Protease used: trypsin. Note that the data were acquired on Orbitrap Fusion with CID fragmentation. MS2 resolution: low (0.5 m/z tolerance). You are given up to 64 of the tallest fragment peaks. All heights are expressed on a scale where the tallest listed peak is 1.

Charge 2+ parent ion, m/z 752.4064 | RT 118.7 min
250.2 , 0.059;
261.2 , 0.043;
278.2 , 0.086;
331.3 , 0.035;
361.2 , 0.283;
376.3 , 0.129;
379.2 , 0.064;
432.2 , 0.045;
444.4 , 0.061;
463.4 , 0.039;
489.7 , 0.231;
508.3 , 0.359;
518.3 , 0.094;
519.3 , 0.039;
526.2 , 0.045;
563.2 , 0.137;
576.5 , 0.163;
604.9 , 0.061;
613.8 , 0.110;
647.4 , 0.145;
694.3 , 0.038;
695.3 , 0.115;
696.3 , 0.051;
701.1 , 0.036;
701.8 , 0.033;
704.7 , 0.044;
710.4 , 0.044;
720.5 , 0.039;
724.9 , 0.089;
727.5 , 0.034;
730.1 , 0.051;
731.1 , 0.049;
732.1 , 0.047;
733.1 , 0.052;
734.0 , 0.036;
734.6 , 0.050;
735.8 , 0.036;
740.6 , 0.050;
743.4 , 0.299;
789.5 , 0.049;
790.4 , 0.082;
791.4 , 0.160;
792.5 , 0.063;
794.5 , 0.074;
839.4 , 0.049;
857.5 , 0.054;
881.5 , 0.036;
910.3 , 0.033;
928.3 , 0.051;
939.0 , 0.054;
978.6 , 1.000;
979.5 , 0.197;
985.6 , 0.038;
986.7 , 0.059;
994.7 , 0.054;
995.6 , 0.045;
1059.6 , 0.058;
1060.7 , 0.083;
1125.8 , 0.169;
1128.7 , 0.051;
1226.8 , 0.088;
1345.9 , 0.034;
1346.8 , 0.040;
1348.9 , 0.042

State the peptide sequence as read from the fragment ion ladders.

Neutral mass 1502.798 Da (precursor m/z 752.4064, 2+).

Here is the y series, read from the C-terminus and starting from water plus a proton (19.018):
y1 376.3: +357.3 = K(+229.16)
y3 576.5: +200.2 = possibly A + E, or L/I + S, or T + V (order not shown)
y4 647.4: +70.9 = A
y5 794.5: +147.1 = F
y6 881.5: +87.0 = S
y7 978.6: +97.1 = P
y8 1125.8: +147.2 = F
y9 1226.8: +101.0 = T
From the last y ion to the whole peptide (MH+): 277.0 = possibly N + Y (order not shown)

b ladder as read from the N-terminus, with a proton (1.007) as the base:
b2 278.2: +277.2 = possibly N + Y (order not shown)
b3 379.2: +101.0 = T
b4 526.2: +147.0 = F
b6 710.4: +184.2 = possibly A + L/I, or P + S (order not shown)
b7 857.5: +147.1 = F
b8 928.3: +70.8 = A
b10 1128.7: +200.4 = possibly A + E, or L/I + S, or T + V (order not shown)
The gap from the last b ion to the whole peptide (MH+, less water) is 357.1, which corresponds to K(+229.16)

The steps fix {277.2}TFPSFA{200.4}K(tmt), where a mass stands for residues that they leave open.

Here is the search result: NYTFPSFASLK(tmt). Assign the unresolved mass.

277.2: NY, 277.106 by calculation
200.4: SL, 200.116 by calculation
Its calculated mass is 1502.797 Da, and the precursor gives 1502.798.

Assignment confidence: confident, 99%
Ion assignments: 250.2 = a2, 261.2 = b2-NH3, 278.2 = b2, 361.2 = b3-H2O, 376.3 = y1, 379.2 = b3, 489.7 = y2 or y7++, 508.3 = b4-H2O, 526.2 = b4, 563.2 = y8++, 576.5 = y3, 613.8 = y9++, 647.4 = y4, 695.3 = y10++, 710.4 = b6, 743.4 = precursor-H2O++, 794.5 = y5, 839.4 = b7-H2O, 857.5 = b7, 881.5 = y6, 910.3 = b8-H2O, 928.3 = b8, 978.6 = y7, 979.5 = y7 isotope, 1125.8 = y8, 1128.7 = b10, 1226.8 = y9